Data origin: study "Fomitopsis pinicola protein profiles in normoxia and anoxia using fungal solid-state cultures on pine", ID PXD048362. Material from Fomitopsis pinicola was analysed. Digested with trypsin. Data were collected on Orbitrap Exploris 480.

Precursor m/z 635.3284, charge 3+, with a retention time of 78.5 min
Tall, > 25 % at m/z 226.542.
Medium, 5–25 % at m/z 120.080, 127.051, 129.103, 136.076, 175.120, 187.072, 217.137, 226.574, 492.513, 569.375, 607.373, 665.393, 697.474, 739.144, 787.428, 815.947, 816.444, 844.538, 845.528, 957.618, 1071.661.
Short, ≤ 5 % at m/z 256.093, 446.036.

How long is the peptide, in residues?
Peptide length = 19 residues.

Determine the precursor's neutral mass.
Using (m/z − 1.00728) × 3, the mass is 1902.963 Da.

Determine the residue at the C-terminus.
Arginine (R)

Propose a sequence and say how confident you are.
GSEGGGMDAANLFKPLLAR, probability 0.99

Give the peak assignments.
- 120.080: immonium F
- 127.051: b2-H2O
- 175.120: y1
- 256.093: b3-H2O
- 569.375: y5
- 607.373: y11++
- 697.474: y6
- 787.428: y15++
- 815.947: y16++
- 816.444: y16++ iso1
- 844.538: y7
- 957.618: y8
- 1071.661: y9